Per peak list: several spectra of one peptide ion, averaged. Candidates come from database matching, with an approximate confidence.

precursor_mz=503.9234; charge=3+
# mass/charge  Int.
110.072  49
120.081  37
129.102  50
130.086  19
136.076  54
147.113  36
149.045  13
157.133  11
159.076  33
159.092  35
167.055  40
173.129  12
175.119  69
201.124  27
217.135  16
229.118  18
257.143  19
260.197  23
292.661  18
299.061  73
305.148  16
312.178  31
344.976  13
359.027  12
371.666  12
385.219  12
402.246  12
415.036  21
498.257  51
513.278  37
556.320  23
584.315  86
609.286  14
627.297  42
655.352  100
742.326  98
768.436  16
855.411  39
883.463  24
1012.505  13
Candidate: DRIQAALDEWHR
Estimated probability: 99%
PTMs: none
Taxon: Escherichia coli
Interpreted peaks: 110.072 immonium H | 159.092 immonium W | 175.119 y1 | 201.124 int(LD-CO) | 229.118 int(LD) | 257.143 b4++ | 292.661 b5++ | 305.148 y4-H2O++ | 312.178 y2 | 371.666 y5++ | 385.219 b3 | 498.257 y3 | 513.278 b4 | 556.320 a5 | 584.315 b5 | 609.286 y4-H2O | 627.297 y4 | 655.352 b6 | 742.326 y5 | 768.436 b7 | 855.411 y6 | 883.463 b8 | 1012.505 b9

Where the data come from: Organism of origin: Escherichia coli. The fragments were produced by HCD.